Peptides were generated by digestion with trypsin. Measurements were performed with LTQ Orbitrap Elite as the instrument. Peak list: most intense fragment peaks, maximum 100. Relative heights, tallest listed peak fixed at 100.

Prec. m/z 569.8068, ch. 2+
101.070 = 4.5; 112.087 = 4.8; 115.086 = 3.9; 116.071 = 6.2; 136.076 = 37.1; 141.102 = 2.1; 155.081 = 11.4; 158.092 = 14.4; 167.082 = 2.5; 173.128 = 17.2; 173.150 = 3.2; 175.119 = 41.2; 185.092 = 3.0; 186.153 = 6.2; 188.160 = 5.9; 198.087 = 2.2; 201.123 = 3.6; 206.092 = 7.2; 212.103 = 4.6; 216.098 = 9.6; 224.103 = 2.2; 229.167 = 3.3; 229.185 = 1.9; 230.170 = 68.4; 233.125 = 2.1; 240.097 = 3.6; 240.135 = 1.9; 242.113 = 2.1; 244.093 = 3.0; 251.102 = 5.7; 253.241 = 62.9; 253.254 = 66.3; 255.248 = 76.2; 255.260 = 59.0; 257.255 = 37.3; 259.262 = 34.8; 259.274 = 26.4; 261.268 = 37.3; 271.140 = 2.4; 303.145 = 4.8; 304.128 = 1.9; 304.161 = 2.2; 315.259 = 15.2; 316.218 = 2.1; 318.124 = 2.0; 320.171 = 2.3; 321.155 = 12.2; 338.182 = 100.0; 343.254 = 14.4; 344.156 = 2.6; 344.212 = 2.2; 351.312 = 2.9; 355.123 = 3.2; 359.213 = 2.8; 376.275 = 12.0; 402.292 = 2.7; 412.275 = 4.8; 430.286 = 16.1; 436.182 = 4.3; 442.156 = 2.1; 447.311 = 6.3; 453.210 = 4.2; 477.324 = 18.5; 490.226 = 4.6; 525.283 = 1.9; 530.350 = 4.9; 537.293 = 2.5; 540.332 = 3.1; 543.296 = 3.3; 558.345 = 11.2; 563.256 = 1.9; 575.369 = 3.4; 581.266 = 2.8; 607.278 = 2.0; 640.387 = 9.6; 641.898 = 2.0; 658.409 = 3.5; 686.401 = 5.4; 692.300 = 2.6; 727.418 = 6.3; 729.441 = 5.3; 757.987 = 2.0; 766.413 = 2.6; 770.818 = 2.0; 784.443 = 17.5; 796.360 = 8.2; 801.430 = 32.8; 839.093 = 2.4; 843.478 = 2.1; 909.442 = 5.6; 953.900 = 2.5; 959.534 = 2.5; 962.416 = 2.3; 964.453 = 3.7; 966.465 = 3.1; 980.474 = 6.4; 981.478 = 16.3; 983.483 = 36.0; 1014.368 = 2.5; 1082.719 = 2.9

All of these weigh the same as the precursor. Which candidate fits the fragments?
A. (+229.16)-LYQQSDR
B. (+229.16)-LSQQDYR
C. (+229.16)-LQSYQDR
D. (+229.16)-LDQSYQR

B, sequence (+229.16)-LSQQDYR. Totals of matched b and y ions: 3 for A, 10 for B, 5 for C and 3 for D.

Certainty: secure, 99%
Annotated peaks: {"imm. Q": 101.07, "imm. R-NH3": 112.09, "imm. Y": 136.08, "y1-NH3": 158.09, "y1": 175.12, "tag ion": 230.17, "a1": 315.26, "y2-H2O": 320.17, "y2-NH3": 321.16, "y2": 338.18, "b1": 343.25, "internal SQQ": 344.16, "a2": 402.29, "b2-H2O": 412.28, "b2": 430.29, "y3-NH3": 436.18, "y3": 453.21, "a3": 530.35, "b3-H2O": 540.33, "b3": 558.35, "y4-H2O": 563.26, "y4": 581.27, "a4": 658.41, "b4": 686.40, "y5-NH3": 692.30, "y6": 796.36, "b5": 801.43}